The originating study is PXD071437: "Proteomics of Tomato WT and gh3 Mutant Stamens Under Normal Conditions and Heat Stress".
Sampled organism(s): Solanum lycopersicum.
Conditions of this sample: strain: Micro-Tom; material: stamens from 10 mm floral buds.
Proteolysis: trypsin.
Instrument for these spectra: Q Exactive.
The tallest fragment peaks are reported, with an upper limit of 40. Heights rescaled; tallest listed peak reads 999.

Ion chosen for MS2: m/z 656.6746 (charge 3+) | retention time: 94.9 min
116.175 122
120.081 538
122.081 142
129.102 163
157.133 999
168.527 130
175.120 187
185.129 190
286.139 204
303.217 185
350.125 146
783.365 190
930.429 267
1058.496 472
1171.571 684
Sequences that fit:
* AILDVGEVLQFYDSDKR [90%]
Mods: none; Molecular formula: C88H138N22O29; Calculated monoisotopic mass: 1967.0000 Da; Precursor mass error: +1.0 ppm; Protein: C2 domain-containing protein (A0A3Q7FTR5); Position in protein: 415-431
Fragment annotation:
- 157.133: a2
- 1171.571: y9
- 120.081: Imm-F
- 1058.496: y8
- 930.429: y7
- 286.139: internal VGE
- 185.129: b2
- 783.365: y6
- 175.120: y1
- 303.217: y2